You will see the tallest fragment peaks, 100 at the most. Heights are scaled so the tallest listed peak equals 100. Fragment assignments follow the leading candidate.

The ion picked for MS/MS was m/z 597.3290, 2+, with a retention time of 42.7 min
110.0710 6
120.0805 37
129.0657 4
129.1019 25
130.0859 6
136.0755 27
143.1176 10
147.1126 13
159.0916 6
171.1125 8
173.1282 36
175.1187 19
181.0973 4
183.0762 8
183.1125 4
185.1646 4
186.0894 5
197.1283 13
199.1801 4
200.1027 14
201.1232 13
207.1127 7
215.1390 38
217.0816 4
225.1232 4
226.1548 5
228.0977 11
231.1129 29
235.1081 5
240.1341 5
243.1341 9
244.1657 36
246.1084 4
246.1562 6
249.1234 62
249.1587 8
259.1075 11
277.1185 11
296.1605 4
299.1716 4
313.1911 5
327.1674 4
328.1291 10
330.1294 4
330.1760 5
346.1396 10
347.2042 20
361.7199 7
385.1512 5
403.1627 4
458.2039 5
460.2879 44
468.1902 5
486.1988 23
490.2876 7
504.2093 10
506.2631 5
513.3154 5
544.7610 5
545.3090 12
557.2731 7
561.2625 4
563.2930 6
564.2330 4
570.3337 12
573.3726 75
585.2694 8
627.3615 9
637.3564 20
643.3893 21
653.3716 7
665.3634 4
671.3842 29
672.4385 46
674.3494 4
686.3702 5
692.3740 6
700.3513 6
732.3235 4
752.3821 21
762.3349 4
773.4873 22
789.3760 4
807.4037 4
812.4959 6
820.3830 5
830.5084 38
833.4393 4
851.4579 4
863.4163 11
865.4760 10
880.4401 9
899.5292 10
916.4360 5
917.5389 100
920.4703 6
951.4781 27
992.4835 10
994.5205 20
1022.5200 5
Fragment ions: 120.0805 imm(F), 173.1282 internal-TV-CO, 175.1187 y1, 183.1125 internal-TV-H2O, 197.1283 internal-LT-H2O, 201.1232 internal-TV, 207.1127 internal-FS-CO, 215.1390 internal-LT, 228.0977 internal-SGT-H2O, 235.1081 internal-FS, 246.1084 internal-SGT, 246.1562 y2, 249.1234 a2, 259.1075 b2-H2O, 277.1185 b2, 330.1760 y3-NH3, 346.1396 b3-H2O, 347.2042 y3, 403.1627 b4-H2O, 460.2879 y4, 504.2093 b5-H2O, 573.3726 y5, 672.4385 y6, 773.4873 y7, 812.4959 y8-H2O, 830.5084 y8, 899.5292 y9-H2O, 917.5389 y9
Assignment: EFSGTVILTAR (confidence 99%)
Calculated mass: 1192.6452 Da
Intensity explained: 50%
Bond coverage: 9 of 10
Observed mass: 1192.643 Da

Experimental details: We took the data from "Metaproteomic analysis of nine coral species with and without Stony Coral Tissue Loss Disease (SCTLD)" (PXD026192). Sample details: organism: Dichocoenia stokesii; material: coral nubbin (tissue with skeleton). Protein cleavage by trypsin. Data acquired on Orbitrap Fusion Lumos.